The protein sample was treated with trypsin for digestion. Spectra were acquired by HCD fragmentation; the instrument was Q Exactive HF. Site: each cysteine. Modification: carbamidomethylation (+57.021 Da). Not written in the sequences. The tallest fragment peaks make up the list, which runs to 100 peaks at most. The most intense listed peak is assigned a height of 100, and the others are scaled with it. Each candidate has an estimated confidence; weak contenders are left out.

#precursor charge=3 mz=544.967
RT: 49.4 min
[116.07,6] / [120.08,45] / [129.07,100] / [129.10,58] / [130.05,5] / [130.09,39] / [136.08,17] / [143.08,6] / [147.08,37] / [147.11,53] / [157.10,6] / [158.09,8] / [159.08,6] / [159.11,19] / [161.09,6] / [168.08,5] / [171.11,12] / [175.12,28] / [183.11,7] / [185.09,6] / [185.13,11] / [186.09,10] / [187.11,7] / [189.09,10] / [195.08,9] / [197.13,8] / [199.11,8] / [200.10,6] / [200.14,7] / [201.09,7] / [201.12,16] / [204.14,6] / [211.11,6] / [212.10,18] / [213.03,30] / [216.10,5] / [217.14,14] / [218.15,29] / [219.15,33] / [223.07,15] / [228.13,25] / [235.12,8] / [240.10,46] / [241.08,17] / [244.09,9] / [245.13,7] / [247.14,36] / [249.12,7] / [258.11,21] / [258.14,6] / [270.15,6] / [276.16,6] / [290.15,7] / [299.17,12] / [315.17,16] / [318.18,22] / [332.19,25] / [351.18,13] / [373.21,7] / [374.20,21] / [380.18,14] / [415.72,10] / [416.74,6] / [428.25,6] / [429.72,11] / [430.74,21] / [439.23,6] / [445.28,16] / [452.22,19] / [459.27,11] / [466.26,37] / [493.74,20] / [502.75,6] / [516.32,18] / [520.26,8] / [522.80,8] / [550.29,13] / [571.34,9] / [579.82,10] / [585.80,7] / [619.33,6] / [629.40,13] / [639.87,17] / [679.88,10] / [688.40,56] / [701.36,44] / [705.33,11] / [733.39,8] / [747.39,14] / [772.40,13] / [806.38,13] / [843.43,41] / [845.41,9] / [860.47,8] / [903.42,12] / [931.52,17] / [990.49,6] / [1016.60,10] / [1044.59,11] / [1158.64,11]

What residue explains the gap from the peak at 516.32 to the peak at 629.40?
The match is leucine or isoleucine (L/I): gap 113.08, residue mass 113.08.

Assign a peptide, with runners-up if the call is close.
1. EQPHREVQLALNAK [98%]

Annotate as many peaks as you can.
- y1-18, 129.10
- y12^2+, 688.40
- y1, 147.11
- b2-18, 240.10
- y1-17, 130.09
- y2, 218.15
- y3, 332.19
- b2, 258.11
- b8-18^2+, 493.74
- y5, 516.32
- b2-17, 241.08
- y11^2+, 639.87
- y3-17, 315.17
- y2-17, 201.12
- y4, 445.28
- b6-18^2+, 380.18
- int PHREVQ, 747.39
- b9-18^2+, 550.29
- y6, 629.40
- int ALN, 299.17
- y12^3+, 459.27
- b7-18^2+, 429.72
- y12-17^2+, 679.88
- y10^2+, 571.34
- int PHRE, 520.26
- y2-18, 200.14
- b10-18^2+, 585.80
- b8^2+, 502.75
- y4-17, 428.25